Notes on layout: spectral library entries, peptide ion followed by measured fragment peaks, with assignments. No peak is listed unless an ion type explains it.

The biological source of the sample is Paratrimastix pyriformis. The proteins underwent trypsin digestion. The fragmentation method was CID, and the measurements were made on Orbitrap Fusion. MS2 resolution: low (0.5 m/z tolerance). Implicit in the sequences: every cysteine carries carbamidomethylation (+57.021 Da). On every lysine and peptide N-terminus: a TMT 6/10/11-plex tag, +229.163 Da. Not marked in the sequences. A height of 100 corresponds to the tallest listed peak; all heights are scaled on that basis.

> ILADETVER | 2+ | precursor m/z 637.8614
(287.19 8) (y2-NH3+)
(304.13 3) (y2+)
(315.32 30) (a1+)
(343.27 56) (b1+)
(386.21 5) (y3-NH3+)
(403.21 4) (y3+)
(456.35 42) (b2+)
(486.27 3) (y4-H2O+)
(499.28 3) (a3+)
(504.26 60) (y4+)
(505.17 4) (y4+ isotope)
(527.38 37) (b3+)
(528.35 3) (b3+ isotope)
(628.77 37) (prec-H2O++)
(633.26 40) (y5+)
(642.31 29) (b4+)
(643.50 2) (b4+ isotope)
(730.41 4) (y6-H2O+)
(748.26 18) (y6+)
(771.36 55) (b5+)
(819.38 42) (y7+)
(854.45 13) (b6-H2O+)
(872.45 31) (b6+)
(914.35 3) (y8-H2O+)
(932.54 100) (y8+)
(953.48 12) (b7-H2O+)
(971.54 22) (b7+)
(1072.56 3) (a8+)
(1100.55 48) (b8+)
Estimated confidence: firm, 99%

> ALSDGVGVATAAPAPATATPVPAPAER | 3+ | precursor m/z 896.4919
(472.19 16) (y4+)
(621.77 94) (b12++)
(639.52 19) (y13++)
(640.28 85) (y6+)
(723.51 93) (y15++)
(758.90 34) (y16++)
(772.27 18) (b6+)
(836.37 69) (y8+)
(837.46 15) (y8+ isotope)
(866.98 19) (b18-H2O++)
(875.73 61) (b18++)
(880.52 12) (y19++)
(926.56 10) (b19++)
(937.37 29) (y9+)
(1099.62 7) (b23-H2O++)
(1153.71 10) (b11-H2O+)
(1171.67 46) (b11+)
(1242.74 77) (b12+)
(1243.83 33) (b12+ isotope)
(1277.81 46) (y13+)
(1410.93 31) (b14+)
(1445.91 100) (y15+)
(1447.00 12) (y15+ isotope)
(1516.96 16) (y16+)
(1579.03 9) (b16+)
Estimated confidence: firm, 99%